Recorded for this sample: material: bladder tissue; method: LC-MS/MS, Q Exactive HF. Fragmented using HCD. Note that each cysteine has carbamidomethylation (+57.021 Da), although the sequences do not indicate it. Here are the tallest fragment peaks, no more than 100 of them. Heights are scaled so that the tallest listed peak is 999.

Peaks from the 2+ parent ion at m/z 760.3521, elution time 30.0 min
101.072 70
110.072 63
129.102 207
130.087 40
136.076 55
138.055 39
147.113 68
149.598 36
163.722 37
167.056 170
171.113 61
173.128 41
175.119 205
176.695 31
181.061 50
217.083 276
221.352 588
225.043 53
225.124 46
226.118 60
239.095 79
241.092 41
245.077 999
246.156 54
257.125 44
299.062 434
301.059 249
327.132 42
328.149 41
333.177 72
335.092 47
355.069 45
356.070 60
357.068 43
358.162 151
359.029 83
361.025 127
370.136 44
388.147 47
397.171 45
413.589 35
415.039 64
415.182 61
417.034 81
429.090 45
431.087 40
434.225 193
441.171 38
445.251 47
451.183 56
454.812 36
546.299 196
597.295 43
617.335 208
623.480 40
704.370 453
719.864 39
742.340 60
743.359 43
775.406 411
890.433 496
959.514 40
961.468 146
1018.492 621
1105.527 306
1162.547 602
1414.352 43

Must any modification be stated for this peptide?
The answer is no.

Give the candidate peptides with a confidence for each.
1. DELGSGADASATQAAR (0.99)

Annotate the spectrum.
* 101.072 = imm. Q
* 171.113 = int LG
* 175.119 = y1
* 217.083 = a2
* 245.077 = b2
* 246.156 = y2
* 358.162 = b3
* 397.171 = b4-H2O
* 415.182 = b4
* 445.251 = y4
* 546.299 = y5
* 617.335 = y6
* 704.370 = y7
* 775.406 = y8
* 890.433 = y9
* 961.468 = y10
* 1018.492 = y11
* 1105.527 = y12
* 1162.547 = y13

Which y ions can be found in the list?
y1, y2, y4, y5, y6, y7, y8, y9, y10, y11, y12 and y13.